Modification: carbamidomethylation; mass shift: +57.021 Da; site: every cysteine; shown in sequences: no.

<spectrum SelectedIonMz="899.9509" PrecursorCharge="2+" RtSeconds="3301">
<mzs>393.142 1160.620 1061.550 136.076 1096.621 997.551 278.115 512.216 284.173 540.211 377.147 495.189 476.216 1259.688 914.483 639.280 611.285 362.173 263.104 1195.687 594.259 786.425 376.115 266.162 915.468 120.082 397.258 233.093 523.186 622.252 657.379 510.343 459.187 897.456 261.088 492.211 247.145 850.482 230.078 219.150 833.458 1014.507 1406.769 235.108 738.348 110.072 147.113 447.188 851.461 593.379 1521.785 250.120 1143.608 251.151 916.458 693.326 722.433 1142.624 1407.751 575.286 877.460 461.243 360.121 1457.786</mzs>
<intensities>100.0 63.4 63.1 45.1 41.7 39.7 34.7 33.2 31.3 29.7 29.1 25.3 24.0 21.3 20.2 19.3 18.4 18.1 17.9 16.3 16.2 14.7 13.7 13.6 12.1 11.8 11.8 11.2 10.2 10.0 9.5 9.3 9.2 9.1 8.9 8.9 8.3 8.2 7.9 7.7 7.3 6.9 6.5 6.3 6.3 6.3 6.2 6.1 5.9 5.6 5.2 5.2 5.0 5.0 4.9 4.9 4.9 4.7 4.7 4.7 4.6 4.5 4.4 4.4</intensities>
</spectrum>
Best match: YNDFVVFQEM(ox)LLHK, 0.99
Modified residues: oxidation on M10 | Precursor error: +6.3 ppm | Intensity explained: 85% | Backbone bonds with an ion: 12 of 13 | From protein: Sorting nexin-8 (SNX8, Q9Y5X2) | Species: Homo sapiens | Measured neutral mass: 1797.887 Da
Interpreted peaks:
* 393.142 = b3
* 1160.620 = y9
* 1061.550 = y8
* 136.076 = Y immonium
* 1096.621 = y9-CH4SO
* 997.551 = y8-CH4SO
* 278.115 = b2
* 512.216 = a4
* 284.173 = y2
* 540.211 = b4
* 377.147 = int. NDF
* 476.216 = int. NDFV
* 1259.688 = y10
* 914.483 = y7
* 639.280 = b5
* 611.285 = a5
* 362.173 = int. DFV
* 263.104 = int. DF
* 1195.687 = y10-CH4SO
* 786.425 = y6
* 376.115 = b3-NH3
* 266.162 = y2-H2O
* 120.082 = F immonium
* 397.258 = y3
* 523.186 = b4-NH3
* 622.252 = b5-NH3
* 657.379 = y5
* 510.343 = y4
* 897.456 = y7-NH3
* 261.088 = b2-NH3
* 247.145 = int. FV
* 850.482 = y7-CH4SO
* 230.078 = int. ND
* 219.150 = int. FV-CO
* 1406.769 = y11
* 235.108 = int. DF-CO
* 738.348 = b6
* 110.072 = H immonium
* 147.113 = y1
* 593.379 = y5-CH4SO
* 1521.785 = y12
* 250.120 = a2
* 251.151 = int. LH
* 461.243 = int. DFVV
* 1457.786 = y12-CH4SO

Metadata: The sample originates from Homo sapiens. Protease used: trypsin. Fragmentation was carried out by HCD.